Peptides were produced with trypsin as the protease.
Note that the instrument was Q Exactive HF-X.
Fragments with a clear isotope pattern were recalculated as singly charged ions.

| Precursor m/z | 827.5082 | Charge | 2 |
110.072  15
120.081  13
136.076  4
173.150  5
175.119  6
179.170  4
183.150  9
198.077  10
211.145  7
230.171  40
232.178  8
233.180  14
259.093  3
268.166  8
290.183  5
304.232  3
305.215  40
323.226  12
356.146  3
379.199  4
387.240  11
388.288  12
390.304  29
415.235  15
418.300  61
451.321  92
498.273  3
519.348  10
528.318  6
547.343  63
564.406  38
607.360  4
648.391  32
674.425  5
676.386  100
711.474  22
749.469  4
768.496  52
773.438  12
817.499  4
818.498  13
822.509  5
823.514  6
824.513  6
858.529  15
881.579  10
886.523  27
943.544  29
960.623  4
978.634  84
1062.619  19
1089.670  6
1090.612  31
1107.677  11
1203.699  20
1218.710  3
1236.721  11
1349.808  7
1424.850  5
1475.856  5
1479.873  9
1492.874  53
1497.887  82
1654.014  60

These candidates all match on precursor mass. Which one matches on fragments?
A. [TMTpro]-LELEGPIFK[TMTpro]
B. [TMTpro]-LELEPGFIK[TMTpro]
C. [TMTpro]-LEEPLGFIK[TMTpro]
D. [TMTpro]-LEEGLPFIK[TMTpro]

[TMTpro]-LEEPLGFIK[TMTpro] (C). Tally of matched b and y ions: 8 for A, 12 for B, 16 for C and 12 for D.

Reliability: very high, 99%
Interpreted peaks: Imm-F at 120.081 | internal PL-CO at 183.150 | internal PL at 211.145 | internal EE at 259.093 | internal PLG at 268.166 | intact tag at 305.215 | internal EEP at 356.146 | a1 at 390.304 | internal PLGF at 415.235 | b1 at 418.300 | y1 at 451.321 | a2 at 519.348 | internal PLGFI at 528.318 | b2 at 547.343 | y2 at 564.406 | a3 at 648.391 | b3 at 676.386 | y3 at 711.474 | y4 at 768.496 | b4 at 773.438 | precursor-H2O²⁺ at 818.498 | a5 at 858.529 | y5 at 881.579 | b5 at 886.523 | b6 at 943.544 | y6 at 978.634 | a7 at 1062.619 | y7-H2O at 1089.670 | b7 at 1090.612 | y7 at 1107.677 | b8 at 1203.699 | y8-H2O at 1218.710 | y8 at 1236.721 | precursor at 1654.014